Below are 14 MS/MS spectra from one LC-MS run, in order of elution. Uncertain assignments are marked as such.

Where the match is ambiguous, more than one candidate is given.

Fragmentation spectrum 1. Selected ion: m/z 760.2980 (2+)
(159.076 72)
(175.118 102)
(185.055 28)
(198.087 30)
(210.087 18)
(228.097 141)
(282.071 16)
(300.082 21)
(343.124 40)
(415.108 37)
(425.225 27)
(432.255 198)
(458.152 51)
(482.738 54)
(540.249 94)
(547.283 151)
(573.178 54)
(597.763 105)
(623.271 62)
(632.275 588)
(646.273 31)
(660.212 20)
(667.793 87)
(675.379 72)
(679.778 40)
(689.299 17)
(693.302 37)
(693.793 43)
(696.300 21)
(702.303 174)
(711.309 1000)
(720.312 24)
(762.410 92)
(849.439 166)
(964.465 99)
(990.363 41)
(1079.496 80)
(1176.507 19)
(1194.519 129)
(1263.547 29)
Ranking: {"SAS(+79.97)DDDSSKDGTVR": 0.99}
Error: -1.4 ppm
Assigned peaks: 159.076 b2; 175.118 y1; 228.097 b3-98; 343.124 b4-98; 425.225 y8^2; 432.255 y4; 458.152 b5-98; 482.738 y9^2; 540.249 y10^2; 547.283 y5; 573.178 b11^2; 597.763 y11^2; 632.275 y12-98^2; 660.212 b7-98; 667.793 y13-98^2; 675.379 y6; 711.309 precursor-98^2; 762.410 y7; 849.439 y8; 964.465 y9; 990.363 b10-98; 1079.496 y10; 1176.507 y11-18; 1194.519 y11; 1263.547 y12-98

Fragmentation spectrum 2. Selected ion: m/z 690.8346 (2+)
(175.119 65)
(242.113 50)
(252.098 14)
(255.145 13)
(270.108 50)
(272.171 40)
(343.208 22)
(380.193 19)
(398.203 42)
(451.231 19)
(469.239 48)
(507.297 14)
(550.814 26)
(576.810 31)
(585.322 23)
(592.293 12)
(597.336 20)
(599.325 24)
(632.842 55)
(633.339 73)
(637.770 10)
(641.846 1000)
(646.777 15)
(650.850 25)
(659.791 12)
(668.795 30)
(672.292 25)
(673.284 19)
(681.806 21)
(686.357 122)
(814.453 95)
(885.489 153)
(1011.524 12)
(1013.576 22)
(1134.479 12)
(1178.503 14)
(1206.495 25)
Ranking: {"(+42.01)-AS(+79.97)SKAKSQQAPR": 0.85, "(+42.01)-ASS(+79.97)KAKSQQAPR": 0.10}
The site of the modification is ambiguous.
Error: -0.9 ppm
Assigned peaks (best match): 175.119 y1; 255.145 y2-17; 270.108 b3-98; 272.171 y2; 343.208 y3; 398.203 b4-98; 469.239 b5-98; 507.297 y9^2; 550.814 y10^2; 585.322 y11-98^2; 597.336 b6-98; 599.325 y5; 641.846 precursor-98^2; 686.357 y6; 814.453 y7; 885.489 y8; 1011.524 b10-98; 1013.576 y9

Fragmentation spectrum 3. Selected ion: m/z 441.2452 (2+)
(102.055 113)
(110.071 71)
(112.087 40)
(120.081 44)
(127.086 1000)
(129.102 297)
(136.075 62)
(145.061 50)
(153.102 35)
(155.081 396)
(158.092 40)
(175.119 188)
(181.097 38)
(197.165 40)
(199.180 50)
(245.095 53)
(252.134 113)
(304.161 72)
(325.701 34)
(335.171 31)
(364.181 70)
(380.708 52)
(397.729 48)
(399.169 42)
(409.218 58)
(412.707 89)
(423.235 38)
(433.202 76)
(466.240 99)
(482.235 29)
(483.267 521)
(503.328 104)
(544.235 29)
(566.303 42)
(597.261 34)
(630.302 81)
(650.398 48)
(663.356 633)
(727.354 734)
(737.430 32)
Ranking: {"SGSFSKLR": 0.90}
Error: -0.9 ppm
Assigned peaks: 112.087 imm R-17; 120.081 imm F; 145.061 b2; 158.092 y1-17; 175.119 y1; 325.701 y5^2; 397.729 y7^2; 503.328 y4; 650.398 y5; 737.430 y6

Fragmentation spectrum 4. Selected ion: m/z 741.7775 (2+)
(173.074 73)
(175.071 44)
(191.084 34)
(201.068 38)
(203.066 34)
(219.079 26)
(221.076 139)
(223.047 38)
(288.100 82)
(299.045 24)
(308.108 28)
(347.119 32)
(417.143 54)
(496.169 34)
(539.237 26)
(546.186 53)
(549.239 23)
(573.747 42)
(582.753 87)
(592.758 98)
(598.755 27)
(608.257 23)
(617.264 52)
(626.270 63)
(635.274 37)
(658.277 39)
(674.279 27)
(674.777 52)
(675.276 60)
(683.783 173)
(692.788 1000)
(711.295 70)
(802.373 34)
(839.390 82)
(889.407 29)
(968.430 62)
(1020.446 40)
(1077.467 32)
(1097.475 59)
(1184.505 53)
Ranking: {"S(+79.97)MSEEKKSMGSSD": 0.99}
Error: -0.7 ppm
Assigned peaks: 175.071 int SS; 191.084 int MS-28; 201.068 b2-98; 203.066 y2-18; 219.079 int MS; 221.076 y2; 288.100 b3-98; 299.045 b2; 308.108 y3; 347.119 y4-18; 417.143 b4-98; 496.169 y5; 539.237 b10-98^2; 546.186 b5-98; 549.239 y10^2; 582.753 b11-98^2; 592.758 y11^2; 626.270 b12-98^2; 658.277 y12^2; 674.279 b6-98; 692.788 precursor-98^2; 711.295 y7; 802.373 b7-98; 839.390 y8; 889.407 b8-98; 968.430 y9; 1020.446 b9-98; 1077.467 b10-98; 1097.475 y10; 1184.505 y11

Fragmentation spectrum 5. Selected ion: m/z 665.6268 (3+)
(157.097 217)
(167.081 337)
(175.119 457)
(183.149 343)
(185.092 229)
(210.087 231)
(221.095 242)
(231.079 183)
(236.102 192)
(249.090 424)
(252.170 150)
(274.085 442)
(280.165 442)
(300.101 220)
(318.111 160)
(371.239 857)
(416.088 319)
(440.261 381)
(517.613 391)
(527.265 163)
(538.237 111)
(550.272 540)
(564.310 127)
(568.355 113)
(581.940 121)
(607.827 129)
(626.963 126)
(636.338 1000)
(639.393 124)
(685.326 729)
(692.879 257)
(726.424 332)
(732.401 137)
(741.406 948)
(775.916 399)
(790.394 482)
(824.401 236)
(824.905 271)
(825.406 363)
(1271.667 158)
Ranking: {"M(+15.99)TS(+79.97)PIGSGSEKSAKS(+79.97)PVR": 0.99}
Error: +0.2 ppm
Assigned peaks: 175.119 y1; 185.092 b2-64; 221.095 a2; 231.079 b2-18; 249.090 b2; 318.111 b3-98; 371.239 y3; 416.088 b3; 440.261 y4-98; 527.265 y15^3; 538.237 y4; 564.310 y11-98^2; 568.355 y5-98; 607.827 y12-98^2; 636.338 y13-98^2; 639.393 y6-98; 685.326 y13^2; 692.879 y14-98^2; 726.424 y7-98; 741.406 y15-98^2; 790.394 y15^2; 824.401 y7; 824.905 y16-98^2; 825.406 y16-98^2 iso1; 1271.667 y13-98

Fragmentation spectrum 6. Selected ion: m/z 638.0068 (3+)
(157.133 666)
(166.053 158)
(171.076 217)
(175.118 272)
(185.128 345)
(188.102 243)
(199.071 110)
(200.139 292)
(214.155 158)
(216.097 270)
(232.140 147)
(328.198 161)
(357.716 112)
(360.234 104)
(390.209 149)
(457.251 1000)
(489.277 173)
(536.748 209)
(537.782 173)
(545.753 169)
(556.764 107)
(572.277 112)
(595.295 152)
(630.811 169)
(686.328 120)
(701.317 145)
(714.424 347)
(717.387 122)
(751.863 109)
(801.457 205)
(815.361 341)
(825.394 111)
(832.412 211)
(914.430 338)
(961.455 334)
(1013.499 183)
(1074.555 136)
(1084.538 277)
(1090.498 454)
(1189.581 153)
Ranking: {"AKQIVC(+57.02)KAVVNEDPNAR": 0.99}
Error: -0.6 ppm
Assigned peaks: 175.118 y1; 200.139 b2; 328.198 b3; 457.251 y4; 572.277 y5; 701.317 y6; 815.361 y7; 914.430 y8; 1013.499 y9; 1084.538 y10

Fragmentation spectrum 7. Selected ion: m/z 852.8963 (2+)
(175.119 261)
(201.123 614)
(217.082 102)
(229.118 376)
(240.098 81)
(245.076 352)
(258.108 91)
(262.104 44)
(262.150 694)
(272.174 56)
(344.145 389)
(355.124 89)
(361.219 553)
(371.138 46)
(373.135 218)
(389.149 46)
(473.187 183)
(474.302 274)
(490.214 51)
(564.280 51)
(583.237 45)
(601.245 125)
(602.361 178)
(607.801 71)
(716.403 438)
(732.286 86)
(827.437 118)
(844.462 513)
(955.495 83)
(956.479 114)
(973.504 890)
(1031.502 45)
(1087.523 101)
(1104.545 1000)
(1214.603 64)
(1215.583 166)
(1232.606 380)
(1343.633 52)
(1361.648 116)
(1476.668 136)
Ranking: {"DLDEQMEQNQIVSR": 0.99}
Error: -0.2 ppm
Assigned peaks: 175.119 y1; 201.123 a2; 217.082 int DE-28; 229.118 b2; 240.098 int EQ-18; 245.076 int DE; 258.108 int EQ; 262.150 y2; 344.145 b3; 355.124 int DEQ-18; 361.219 y3; 371.138 int EQM-18; 373.135 int DEQ; 389.149 int EQM; 473.187 b4; 474.302 y4; 583.237 b5-18; 601.245 b5; 602.361 y5; 607.801 y10-18^2; 716.403 y6; 732.286 b6; 827.437 y7-17; 844.462 y7; 955.495 y8-18; 956.479 y8-17; 973.504 y8; 1087.523 y9-17; 1104.545 y9; 1214.603 y10-18; 1215.583 y10-17; 1232.606 y10; 1343.633 y11-18; 1361.648 y11; 1476.668 y12

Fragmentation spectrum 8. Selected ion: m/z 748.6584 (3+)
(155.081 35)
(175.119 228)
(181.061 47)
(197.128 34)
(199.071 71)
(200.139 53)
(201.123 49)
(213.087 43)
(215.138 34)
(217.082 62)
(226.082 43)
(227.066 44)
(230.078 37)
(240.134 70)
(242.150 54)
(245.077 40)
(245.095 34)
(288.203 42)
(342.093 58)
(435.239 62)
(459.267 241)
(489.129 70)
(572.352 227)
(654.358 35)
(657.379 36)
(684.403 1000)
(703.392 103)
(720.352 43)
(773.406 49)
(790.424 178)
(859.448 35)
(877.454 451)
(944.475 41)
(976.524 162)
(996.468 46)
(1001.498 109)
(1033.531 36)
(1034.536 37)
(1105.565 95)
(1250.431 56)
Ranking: {"EDDM(+15.99)ENNM(+15.99)KEVSSMIGNLR": 0.99}
Error: +1.3 ppm
Assigned peaks: 175.119 y1; 217.082 a2; 227.066 b2-18; 245.077 b2; 288.203 y2; 342.093 b3-18; 459.267 y4; 489.129 b4-18; 572.352 y5; 703.392 y6; 790.424 y7; 859.448 y8-18; 877.454 y8; 976.524 y9; 1105.565 y10; 1250.431 b10-18

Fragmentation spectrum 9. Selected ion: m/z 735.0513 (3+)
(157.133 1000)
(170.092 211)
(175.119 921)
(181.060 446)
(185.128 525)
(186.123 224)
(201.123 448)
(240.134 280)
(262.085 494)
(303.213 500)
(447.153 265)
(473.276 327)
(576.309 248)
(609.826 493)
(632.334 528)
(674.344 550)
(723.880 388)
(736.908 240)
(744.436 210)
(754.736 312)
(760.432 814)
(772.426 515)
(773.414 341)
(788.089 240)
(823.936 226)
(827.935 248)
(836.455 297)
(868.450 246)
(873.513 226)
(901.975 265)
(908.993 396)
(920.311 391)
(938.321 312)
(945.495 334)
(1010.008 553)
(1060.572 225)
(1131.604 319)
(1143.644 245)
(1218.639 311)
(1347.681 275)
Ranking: {"AIESMQASLEAEAKGKAEALR": 0.90}
Error: +0.3 ppm
Assigned peaks: 157.133 a2; 175.119 y1; 185.128 b2; 736.908 y14^2; 744.436 y7; 772.426 y15^2; 827.935 y16-17^2; 836.455 y16^2; 901.975 y17^2; 945.495 y18^2; 1010.008 y19^2; 1143.644 y11

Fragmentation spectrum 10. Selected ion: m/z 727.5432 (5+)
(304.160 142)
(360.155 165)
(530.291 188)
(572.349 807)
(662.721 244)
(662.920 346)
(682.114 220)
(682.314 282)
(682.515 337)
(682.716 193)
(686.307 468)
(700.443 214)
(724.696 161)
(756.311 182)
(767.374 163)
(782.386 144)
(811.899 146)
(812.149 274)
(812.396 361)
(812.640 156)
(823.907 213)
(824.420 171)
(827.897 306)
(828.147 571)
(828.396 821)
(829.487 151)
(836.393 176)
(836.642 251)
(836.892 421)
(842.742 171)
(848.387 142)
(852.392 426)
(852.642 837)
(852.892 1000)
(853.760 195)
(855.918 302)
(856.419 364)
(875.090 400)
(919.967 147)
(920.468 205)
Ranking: unknown

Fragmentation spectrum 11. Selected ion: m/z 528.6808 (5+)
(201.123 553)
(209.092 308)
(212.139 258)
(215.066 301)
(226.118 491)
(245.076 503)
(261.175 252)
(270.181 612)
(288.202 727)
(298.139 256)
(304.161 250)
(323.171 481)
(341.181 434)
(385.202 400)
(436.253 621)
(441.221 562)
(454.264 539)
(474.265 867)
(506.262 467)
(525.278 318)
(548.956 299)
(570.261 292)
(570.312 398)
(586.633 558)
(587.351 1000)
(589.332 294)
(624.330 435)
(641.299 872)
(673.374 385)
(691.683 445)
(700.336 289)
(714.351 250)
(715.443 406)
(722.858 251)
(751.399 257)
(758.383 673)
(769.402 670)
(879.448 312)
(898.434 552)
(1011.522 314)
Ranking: {"EPAQLLLLLAKT(+79.97)QELEKEAHER": 0.90}
Error: -2.1 ppm
Assigned peaks: 209.092 b2-18; 298.139 b3; 304.161 y2; 385.202 y6^2; 441.221 y3; 506.262 y8^2; 525.278 precursor-17^5; 641.299 y5; 769.402 y6; 898.434 y7; 1011.522 y8

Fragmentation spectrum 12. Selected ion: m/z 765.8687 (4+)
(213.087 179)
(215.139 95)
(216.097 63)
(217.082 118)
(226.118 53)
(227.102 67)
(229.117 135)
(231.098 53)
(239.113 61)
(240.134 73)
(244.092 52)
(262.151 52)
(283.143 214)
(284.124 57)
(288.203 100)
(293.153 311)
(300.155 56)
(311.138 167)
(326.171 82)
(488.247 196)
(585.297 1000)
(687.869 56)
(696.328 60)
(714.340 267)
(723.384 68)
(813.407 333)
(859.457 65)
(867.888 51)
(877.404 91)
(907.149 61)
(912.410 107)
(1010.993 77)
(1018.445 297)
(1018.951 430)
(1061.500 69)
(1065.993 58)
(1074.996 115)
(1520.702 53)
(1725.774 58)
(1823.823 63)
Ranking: {"FYIDESEEKEHLMTAPDIVVEPPSER": 0.90}
Error: +0.8 ppm
Assigned peaks: 213.087 int PD; 217.082 int ES; 227.102 int EP; 229.117 int ID; 283.143 a2; 284.124 int APD; 293.153 y5^2; 311.138 b2; 326.171 int PDI; 488.247 y4; 585.297 y5; 696.328 y6-18; 714.340 y6; 813.407 y7; 867.888 b14-18^2; 912.410 b15^2; 1018.445 b17^2; 1018.951 b17^2 iso1; 1065.993 b18-18^2; 1074.996 b18^2; 1520.702 b12; 1823.823 b15

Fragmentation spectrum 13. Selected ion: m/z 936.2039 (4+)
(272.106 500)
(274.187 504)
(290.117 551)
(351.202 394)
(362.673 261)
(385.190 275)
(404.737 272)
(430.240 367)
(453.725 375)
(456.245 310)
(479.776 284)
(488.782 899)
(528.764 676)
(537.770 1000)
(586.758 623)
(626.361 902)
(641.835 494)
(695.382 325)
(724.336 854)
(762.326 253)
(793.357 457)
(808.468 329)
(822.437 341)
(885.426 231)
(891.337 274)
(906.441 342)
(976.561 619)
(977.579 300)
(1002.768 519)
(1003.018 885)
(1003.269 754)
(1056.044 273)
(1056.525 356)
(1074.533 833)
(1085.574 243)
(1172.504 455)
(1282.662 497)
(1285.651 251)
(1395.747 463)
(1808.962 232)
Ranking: {"AMSLQC(+57.02)APTEKPLSDTIKSPVVSEPAIS(+79.97)PVSS(+79.97)VR": 0.45, "AMSLQC(+57.02)APTEKPLSDTIKSPVVSEPAIS(+79.97)PVS(+79.97)SVR": 0.10}
The site of the modification is ambiguous.
Assigned peaks (best match): 272.106 b3-18; 274.187 y2; 290.117 b3; 362.673 y6^2; 385.190 b4-18; 430.240 y4-98; 453.725 y8-98^2; 456.245 int PTEK; 537.770 y10-98^2; 586.758 y10^2; 626.361 y6-98; 724.336 y6; 762.326 b7; 793.357 y7-98; 891.337 y7; 906.441 y8-98; 1074.533 y10-98; 1172.504 y10; 1285.651 b24^2

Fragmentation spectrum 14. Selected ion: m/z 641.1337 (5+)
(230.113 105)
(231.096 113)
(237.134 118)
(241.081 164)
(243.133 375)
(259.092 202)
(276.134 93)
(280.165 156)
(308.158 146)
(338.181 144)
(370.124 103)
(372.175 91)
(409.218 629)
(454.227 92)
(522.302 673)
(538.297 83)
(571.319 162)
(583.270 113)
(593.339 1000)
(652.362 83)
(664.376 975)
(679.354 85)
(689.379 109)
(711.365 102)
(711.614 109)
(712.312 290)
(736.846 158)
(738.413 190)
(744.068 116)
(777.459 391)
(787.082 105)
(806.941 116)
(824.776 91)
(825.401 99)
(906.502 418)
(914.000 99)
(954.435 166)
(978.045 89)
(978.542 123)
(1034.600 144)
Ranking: {"QTLEEELEFQKDVHAQELKELAALAYR": 0.99}
Error: -1.0 ppm
Assigned peaks: 230.113 b2; 231.096 int EE-28; 237.134 int VH; 241.081 int EE-18; 243.133 int LE; 259.092 int EE; 276.134 int FQ; 338.181 y2; 372.175 int LEE; 409.218 y3; 454.227 b4-18; 522.302 y4; 538.297 y14^3; 571.319 y15^3; 583.270 b5-18; 593.339 y5; 652.362 y17^3; 664.376 y6; 712.312 b6-18; 736.846 b12-18^2; 738.413 y13^2; 744.068 y19^3; 777.459 y7; 787.082 y20^3; 806.941 y14^2; 824.776 y21^3; 825.401 b7-18; 906.502 y8; 954.435 b8-18; 978.045 y17^2; 978.542 y17^2 iso1; 1034.600 y9

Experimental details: Species listed for the study: Homo sapiens and Doryteuthis pealeii. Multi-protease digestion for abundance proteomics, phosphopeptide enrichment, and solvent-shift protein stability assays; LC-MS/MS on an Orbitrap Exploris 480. Proteins were subjected to digestion with trypsin. Instrument used: Orbitrap Exploris 480. Fragmentation used: HCD.